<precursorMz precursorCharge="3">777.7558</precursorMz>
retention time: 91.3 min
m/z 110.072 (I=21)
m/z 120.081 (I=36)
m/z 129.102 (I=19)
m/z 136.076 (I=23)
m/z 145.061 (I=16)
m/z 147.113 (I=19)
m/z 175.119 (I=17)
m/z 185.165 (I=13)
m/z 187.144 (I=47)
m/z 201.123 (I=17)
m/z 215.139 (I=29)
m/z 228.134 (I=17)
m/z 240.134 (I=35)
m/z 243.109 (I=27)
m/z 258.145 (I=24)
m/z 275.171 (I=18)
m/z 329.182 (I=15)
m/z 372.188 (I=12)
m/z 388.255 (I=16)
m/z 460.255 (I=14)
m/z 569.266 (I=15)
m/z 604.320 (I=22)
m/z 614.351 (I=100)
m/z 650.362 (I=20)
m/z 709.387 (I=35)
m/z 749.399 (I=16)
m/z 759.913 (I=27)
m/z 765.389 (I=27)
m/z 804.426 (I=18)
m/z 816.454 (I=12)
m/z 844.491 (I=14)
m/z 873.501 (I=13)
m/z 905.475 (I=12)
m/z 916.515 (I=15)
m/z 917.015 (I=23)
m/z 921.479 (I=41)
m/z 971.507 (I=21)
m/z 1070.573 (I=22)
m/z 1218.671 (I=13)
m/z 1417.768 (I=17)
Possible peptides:
- [+43.0058]-TINQSLLTPLHVEIDPEIQK: 0.99
Modified residues: carbamylation on the N-terminus | Molecular formula: C103H171N27O34 | Monoisotopic mass: 2330.2482 Da | Explained intensity: 70% | Source protein: Keratin, type II cytoskeletal 4 (KRT4, P19013) | Position in protein: 113-132 | Measured neutral mass: 2330.246 Da
Matched peaks:
| m/z | ion |
|---|---|
| 614.351 | y5+ |
| 187.144 | int LT-CO |
| 240.134 | b2-H2O+ |
| 709.387 | y12++ |
| 215.139 | int LT |
| 243.109 | int NQ |
| 759.913 | y13++ |
| 258.145 | b2+ |
| 917.015 | y16++ 13C |
| 1070.573 | y9+ |
| 604.320 | y10++ |
| 110.072 | immonium H |
| 971.507 | y8+ |
| 147.113 | y1+ |
| 129.102 | y1-H2O+ |
| 275.171 | y2+ |
| 1417.768 | y12+ |
| 201.123 | int SL |
| 228.134 | int IN |
| 388.255 | y3+ |
| 145.061 | b1+ |
| 916.515 | y16++ |
| 569.266 | b5-H2O+ |
| 329.182 | int QSL |
| 816.454 | y14++ |
| 372.188 | b3+ |

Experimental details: The biological source of the sample is Homo sapiens. Tandem mass spectra were obtained by HCD.